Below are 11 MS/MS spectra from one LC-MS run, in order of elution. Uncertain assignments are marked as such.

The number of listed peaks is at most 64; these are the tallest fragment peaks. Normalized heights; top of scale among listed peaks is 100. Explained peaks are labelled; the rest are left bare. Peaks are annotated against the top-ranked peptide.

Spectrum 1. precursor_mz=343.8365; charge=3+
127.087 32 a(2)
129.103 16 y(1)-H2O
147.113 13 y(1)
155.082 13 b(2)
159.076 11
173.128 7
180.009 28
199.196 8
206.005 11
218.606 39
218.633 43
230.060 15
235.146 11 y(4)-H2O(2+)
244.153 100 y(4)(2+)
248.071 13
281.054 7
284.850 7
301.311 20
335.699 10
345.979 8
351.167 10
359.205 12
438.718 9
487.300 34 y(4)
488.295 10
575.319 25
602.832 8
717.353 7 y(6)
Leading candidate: GPASDDPRSK (probable)
Molecular formula: C41H68N14O17
Residues the ladder does not order: G1-P2, A3-S4, P7-S9

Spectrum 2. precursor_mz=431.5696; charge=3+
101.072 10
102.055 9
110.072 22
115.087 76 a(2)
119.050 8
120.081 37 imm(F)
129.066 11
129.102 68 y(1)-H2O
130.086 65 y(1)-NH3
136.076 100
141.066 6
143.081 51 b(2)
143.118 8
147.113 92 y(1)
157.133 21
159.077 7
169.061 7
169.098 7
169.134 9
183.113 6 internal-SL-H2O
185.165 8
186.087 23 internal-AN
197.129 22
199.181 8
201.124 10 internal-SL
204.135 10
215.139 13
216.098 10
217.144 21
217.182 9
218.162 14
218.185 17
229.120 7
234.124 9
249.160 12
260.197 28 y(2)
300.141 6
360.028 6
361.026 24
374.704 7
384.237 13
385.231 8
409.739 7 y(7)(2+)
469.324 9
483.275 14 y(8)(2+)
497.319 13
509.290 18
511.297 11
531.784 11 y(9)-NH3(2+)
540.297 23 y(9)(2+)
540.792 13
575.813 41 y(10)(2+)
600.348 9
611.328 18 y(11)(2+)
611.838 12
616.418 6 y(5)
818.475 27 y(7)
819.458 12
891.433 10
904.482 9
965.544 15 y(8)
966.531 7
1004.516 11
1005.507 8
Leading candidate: AAANFSDRSLLK (secure)
Molecular formula: C56H93N17O18
Residues the ladder does not order: S6-D7, R8-L10

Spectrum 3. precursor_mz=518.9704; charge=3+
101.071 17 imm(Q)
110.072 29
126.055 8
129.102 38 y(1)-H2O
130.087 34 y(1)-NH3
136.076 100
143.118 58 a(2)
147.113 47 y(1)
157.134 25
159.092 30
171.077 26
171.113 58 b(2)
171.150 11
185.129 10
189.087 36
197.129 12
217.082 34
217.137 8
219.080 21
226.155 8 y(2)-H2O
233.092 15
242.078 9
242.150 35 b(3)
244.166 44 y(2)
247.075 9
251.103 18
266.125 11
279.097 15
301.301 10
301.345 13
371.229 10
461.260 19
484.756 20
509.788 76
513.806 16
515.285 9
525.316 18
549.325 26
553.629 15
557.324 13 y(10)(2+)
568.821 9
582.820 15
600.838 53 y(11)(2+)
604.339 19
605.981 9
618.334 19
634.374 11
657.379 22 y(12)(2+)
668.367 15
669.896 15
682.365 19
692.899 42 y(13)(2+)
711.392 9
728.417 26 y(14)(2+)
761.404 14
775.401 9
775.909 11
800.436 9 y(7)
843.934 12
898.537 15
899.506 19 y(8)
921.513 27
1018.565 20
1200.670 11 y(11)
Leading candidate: VAAISTIVNRGQTPK (secure)
Molecular formula: C67H119N21O21
Residues the ladder does not order: T6-I7, N9-T13

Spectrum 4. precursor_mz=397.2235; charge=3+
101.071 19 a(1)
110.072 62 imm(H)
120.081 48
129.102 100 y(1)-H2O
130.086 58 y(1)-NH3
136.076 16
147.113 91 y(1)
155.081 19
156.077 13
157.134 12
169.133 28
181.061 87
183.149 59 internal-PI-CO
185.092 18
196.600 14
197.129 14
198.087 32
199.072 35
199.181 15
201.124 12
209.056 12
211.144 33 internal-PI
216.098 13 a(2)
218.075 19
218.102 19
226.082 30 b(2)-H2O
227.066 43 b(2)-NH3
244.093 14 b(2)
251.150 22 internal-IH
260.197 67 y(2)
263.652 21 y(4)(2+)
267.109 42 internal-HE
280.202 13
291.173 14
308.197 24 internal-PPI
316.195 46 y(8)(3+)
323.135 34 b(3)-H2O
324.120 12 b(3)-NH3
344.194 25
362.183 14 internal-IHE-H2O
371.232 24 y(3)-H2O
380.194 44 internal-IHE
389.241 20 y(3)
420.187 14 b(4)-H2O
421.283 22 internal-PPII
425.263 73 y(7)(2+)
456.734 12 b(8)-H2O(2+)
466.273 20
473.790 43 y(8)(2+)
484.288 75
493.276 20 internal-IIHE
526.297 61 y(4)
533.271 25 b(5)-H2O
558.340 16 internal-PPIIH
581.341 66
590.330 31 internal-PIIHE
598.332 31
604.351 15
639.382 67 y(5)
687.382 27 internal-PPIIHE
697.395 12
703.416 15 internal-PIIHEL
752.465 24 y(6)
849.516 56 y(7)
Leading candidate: QDPPIIHELK (secure)
Molecular formula: C54H88N14O16
Residues the ladder does not order: Q1-D2

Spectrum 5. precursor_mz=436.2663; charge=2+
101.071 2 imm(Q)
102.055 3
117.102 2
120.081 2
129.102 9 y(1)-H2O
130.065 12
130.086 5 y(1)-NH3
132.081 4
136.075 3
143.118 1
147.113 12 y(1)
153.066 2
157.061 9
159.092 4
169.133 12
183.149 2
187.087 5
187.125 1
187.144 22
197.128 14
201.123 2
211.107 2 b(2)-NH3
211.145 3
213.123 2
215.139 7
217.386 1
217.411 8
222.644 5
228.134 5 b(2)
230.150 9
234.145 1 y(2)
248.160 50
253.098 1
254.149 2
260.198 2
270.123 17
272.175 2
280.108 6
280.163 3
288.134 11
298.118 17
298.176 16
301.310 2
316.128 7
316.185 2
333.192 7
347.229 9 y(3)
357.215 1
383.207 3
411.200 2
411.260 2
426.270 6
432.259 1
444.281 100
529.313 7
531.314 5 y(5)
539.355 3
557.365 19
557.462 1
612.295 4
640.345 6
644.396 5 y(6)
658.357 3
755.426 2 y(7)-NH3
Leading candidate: VQLPSLSK (uncertain) or VQLSPLSK (outside chance)

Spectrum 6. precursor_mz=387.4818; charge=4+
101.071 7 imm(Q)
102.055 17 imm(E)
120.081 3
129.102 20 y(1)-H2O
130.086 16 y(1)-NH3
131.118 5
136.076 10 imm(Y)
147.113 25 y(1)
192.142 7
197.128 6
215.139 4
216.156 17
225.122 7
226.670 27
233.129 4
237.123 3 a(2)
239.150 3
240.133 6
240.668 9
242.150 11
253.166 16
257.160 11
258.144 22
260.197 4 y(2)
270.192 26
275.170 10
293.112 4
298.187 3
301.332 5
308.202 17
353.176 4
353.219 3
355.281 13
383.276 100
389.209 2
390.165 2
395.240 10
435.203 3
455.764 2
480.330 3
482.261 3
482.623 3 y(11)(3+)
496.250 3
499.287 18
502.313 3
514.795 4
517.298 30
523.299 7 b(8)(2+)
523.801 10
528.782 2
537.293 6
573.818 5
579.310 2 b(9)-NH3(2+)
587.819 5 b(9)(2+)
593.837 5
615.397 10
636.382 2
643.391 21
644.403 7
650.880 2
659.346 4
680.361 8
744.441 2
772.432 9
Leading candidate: TYRQIRLNELLK (probable)
Molecular formula: C69H119N21O19
Residues the ladder does not order: Y2-N8
Further peaks fit a co-eluting peptide: IRLPYELQK/3 at m/z 387.23, with 270.192 -> b(2); 275.170 -> y(2); 383.276 -> b(3); 480.330 -> b(4); 517.298 -> y(4); 643.391 -> b(5); 680.361 -> y(5); 772.432 -> b(6)

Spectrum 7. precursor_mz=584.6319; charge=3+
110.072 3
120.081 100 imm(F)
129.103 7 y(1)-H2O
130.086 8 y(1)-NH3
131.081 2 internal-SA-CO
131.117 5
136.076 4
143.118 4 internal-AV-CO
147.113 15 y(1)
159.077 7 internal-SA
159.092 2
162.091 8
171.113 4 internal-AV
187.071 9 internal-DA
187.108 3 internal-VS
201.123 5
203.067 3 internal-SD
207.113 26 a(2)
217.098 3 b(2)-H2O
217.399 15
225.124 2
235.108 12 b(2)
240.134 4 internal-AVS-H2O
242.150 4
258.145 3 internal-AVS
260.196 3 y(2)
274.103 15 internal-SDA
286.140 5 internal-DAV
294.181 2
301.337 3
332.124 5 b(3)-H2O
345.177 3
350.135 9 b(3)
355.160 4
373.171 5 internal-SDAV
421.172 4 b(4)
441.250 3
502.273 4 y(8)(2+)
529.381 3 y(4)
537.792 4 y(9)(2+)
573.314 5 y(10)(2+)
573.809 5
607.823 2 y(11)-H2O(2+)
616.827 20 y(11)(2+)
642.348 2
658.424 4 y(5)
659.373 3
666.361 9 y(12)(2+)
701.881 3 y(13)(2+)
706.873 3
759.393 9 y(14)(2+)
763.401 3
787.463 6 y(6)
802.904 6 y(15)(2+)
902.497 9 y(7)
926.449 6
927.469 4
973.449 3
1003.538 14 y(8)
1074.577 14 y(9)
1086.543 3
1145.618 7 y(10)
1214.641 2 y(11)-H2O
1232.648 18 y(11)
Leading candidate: FSDAVSAATDEERLIK (secure)
Molecular formula: C75H122N20O28
Residues the ladder does not order: R13-L14

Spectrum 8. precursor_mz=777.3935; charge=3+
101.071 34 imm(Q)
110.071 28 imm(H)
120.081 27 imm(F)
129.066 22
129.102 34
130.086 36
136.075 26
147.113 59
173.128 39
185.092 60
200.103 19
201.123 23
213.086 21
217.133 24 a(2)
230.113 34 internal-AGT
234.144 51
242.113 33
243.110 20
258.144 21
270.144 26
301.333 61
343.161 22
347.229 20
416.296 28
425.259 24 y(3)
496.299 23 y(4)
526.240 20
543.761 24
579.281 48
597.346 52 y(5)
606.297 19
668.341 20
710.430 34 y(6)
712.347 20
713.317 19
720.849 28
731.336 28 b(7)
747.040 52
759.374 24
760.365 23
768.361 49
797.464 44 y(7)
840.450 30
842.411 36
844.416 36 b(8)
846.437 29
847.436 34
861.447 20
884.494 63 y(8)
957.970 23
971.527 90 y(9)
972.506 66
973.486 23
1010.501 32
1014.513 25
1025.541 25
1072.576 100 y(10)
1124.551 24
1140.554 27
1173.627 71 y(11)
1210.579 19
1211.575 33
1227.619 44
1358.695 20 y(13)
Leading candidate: FPEQAGTLQNATTSSSLTAHLR (secure)
Molecular formula: C99H160N30O35
Residues the ladder does not order: F1-T7, N10-A11, H20-R22

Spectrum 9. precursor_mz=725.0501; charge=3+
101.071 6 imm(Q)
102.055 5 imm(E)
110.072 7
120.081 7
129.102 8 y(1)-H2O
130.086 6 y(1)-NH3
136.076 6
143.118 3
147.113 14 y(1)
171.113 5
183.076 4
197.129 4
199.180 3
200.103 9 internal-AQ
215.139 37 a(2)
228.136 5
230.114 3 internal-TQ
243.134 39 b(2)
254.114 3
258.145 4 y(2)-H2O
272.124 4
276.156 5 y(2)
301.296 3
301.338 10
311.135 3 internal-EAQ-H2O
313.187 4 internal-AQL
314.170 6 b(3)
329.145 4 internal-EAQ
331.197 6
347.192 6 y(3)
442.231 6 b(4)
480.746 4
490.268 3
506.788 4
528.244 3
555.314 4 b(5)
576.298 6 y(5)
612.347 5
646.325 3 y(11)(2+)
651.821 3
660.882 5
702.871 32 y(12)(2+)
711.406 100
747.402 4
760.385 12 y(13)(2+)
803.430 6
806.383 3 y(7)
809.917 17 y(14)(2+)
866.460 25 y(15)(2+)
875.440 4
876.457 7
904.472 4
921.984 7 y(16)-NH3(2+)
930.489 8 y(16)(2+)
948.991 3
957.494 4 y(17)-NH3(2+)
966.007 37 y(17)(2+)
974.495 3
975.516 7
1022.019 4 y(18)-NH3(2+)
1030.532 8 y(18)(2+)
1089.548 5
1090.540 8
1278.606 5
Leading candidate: LEAQLVDLRSELTETQAEK (secure)
Molecular formula: C92H157N25O35
Residues the ladder does not order: R9-L12, T13-E14, T15-Q16

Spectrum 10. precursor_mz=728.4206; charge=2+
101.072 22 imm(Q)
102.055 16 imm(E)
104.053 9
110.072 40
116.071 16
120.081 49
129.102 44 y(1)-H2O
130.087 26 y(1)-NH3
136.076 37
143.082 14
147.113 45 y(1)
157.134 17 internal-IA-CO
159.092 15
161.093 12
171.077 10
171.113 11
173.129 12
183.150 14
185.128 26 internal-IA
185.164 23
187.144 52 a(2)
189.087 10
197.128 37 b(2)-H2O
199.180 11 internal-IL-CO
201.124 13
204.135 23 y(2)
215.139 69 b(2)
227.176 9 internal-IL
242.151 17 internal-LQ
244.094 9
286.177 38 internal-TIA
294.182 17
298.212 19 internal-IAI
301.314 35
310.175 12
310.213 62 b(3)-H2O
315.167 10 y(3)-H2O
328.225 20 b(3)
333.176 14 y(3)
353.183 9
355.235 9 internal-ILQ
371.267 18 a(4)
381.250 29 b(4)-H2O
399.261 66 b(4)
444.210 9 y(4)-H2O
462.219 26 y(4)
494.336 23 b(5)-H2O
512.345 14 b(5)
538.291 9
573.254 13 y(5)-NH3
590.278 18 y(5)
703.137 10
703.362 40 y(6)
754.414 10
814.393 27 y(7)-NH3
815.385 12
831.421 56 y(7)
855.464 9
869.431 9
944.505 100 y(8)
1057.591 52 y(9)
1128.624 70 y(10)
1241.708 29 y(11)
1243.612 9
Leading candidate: ITIAILQLQEEGK (probable)
Molecular formula: C65H114N16O21
Residues the ladder does not order: I1-T2

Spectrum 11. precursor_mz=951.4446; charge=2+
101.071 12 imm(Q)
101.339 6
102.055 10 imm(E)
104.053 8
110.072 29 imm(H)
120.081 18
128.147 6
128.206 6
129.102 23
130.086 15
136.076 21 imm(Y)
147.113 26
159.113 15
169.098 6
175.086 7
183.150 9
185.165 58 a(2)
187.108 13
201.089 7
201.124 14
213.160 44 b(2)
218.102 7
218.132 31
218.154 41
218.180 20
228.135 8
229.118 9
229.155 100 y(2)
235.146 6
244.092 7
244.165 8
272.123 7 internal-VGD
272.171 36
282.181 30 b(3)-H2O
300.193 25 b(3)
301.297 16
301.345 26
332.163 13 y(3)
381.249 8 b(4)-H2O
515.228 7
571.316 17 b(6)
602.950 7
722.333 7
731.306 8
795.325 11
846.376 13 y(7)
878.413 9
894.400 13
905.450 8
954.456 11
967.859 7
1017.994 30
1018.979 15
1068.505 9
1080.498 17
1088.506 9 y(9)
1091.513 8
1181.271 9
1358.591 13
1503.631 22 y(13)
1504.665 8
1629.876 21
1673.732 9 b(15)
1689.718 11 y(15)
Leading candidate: IVSVGDDQEIHVYDCPI (probable)
Molecular formula: C83H128N20O29S
Residues the ladder does not order: I1-V2, G5-D6, D7-Q8, E9-I10, H11-D14, P16-I17

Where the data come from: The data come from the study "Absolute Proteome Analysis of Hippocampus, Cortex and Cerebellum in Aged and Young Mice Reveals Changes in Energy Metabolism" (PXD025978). The sample material stems from Mus musculus. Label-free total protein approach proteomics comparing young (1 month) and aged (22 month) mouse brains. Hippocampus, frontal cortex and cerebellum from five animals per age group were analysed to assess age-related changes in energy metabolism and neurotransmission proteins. Proteolytic enzyme: trypsin. Fragmentation was carried out by HCD, with Q Exactive HF as the instrument.